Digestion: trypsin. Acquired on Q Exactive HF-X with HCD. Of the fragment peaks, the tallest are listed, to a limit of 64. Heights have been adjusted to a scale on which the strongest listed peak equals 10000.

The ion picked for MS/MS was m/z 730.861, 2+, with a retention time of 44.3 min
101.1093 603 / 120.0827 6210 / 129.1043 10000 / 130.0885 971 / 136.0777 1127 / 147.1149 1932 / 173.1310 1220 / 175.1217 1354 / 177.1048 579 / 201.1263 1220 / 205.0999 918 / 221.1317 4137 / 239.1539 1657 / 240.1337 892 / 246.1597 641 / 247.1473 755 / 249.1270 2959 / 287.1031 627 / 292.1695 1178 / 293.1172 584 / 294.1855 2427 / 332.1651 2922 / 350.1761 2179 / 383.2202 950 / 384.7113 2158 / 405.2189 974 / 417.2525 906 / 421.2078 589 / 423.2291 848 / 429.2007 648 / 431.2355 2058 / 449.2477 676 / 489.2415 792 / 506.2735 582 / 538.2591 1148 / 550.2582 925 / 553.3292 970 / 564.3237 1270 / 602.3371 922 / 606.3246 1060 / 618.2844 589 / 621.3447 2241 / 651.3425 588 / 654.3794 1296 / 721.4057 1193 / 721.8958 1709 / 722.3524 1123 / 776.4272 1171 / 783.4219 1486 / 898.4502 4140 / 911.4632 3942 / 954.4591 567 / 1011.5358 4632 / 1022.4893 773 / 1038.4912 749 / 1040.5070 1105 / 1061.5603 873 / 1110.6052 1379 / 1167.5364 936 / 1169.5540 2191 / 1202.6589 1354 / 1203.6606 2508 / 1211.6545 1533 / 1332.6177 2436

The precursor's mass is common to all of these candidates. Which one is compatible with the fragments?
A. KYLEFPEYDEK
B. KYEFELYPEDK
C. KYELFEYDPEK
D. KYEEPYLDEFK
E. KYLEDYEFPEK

It's D: KYEEPYLDEFK.

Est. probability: 99%
Annotated peaks: 129.1043 [y1-H2O], 120.0827 [immonium F], 911.4632 [y7], 1332.6177 [y10], 294.1855 [y2], 1169.5540 [y9], 147.1149 [y1], 292.1695 [b2], 538.2591 [y4], 136.0777 [immonium Y], 722.3524 [parent-NH3++], 1040.5070 [y8], 405.2189 [y3-H2O], 130.0885 [y1-NH3], 1167.5364 [b9], 550.2582 [b4], 423.2291 [y3], 489.2415 [int PYLD], 1022.4893 [y8-H2O], 1038.4912 [b8], 101.1093 [a1], 618.2844 [int PYLDE], 651.3425 [y5]